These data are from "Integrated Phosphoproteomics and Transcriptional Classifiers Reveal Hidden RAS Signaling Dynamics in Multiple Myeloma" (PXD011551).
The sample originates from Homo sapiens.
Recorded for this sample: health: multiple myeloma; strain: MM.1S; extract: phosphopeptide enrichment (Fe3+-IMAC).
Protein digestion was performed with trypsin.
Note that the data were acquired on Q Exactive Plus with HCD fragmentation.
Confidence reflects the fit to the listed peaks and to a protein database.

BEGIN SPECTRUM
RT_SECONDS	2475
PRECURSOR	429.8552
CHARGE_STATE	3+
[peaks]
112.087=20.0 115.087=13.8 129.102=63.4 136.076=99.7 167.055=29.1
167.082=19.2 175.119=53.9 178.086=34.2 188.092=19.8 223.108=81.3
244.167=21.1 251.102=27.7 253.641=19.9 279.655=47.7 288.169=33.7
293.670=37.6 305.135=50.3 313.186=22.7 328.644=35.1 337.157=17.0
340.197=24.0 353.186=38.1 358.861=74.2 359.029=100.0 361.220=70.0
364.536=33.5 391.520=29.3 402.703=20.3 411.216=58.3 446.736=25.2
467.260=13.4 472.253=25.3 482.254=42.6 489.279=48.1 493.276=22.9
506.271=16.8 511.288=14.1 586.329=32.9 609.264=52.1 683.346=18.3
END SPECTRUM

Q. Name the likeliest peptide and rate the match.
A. KAAS(+79.97)PS(+79.97)PQSVR
How sure: 99%

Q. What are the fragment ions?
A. 112.087 -> imm. R-17; 175.119 -> y1; 293.670 -> y5^2; 340.197 -> b4-98; 361.220 -> y3; 472.253 -> y4-17; 489.279 -> y4; 586.329 -> y5

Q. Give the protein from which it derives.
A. Serine/arginine repetitive matrix protein 1 (SRRM1, Q8IYB3), residues 735 to 745.

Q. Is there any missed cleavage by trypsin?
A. The peptide has 1, after K1.

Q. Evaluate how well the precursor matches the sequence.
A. The computed m/z is 429.8547; the error is therefore +1.3 ppm.